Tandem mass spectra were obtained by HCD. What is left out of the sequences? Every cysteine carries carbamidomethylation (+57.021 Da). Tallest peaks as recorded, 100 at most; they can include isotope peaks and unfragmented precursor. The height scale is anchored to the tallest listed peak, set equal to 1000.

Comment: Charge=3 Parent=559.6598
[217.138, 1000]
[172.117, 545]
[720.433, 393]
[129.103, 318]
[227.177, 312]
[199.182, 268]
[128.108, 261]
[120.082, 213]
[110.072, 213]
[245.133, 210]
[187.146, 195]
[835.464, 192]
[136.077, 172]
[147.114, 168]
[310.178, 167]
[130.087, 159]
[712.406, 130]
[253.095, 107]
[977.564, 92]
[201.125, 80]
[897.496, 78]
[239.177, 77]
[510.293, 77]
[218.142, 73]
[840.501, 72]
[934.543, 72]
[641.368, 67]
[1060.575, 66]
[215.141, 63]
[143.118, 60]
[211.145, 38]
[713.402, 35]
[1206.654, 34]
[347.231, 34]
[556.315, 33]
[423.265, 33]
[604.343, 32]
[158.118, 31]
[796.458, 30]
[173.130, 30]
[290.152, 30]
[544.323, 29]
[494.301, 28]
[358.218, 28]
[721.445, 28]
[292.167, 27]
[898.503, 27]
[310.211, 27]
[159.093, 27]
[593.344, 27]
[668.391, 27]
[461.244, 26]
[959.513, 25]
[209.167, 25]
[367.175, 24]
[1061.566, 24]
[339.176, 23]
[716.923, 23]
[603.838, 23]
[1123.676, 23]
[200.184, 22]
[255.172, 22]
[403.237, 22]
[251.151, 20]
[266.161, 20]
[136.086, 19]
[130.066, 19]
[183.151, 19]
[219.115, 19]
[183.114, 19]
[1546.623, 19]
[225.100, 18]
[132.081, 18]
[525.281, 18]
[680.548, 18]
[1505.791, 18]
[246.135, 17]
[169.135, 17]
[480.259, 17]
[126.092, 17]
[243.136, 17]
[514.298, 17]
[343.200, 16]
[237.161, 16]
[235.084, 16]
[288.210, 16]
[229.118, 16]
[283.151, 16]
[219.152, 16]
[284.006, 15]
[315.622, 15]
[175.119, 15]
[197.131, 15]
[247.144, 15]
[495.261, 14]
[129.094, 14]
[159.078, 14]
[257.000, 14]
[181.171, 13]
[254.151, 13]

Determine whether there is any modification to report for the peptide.
Modifications to report: none.

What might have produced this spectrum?
MILITGAHKAFALYK (99%)

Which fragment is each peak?
110.072: imm. H
120.082: imm. F
129.103: y1-H2O
130.087: y1-NH3
136.077: imm. Y
147.114: y1
217.138: a2
218.142: a2 13C
245.133: b2
246.135: b2 13C
290.152: internal-AFA
292.167: y2-H2O
310.178: y2
343.200: internal-ITGA
358.218: b3
367.175: internal-TGAH
403.237: internal-AFAL
423.265: y3
494.301: y4
495.261: internal-FALY
510.293: b10-NH3 2+
603.838: y11 2+
604.343: y11 2+ 13C
641.368: y5
712.406: y6
716.923: y13 2+
840.501: y7
977.564: y8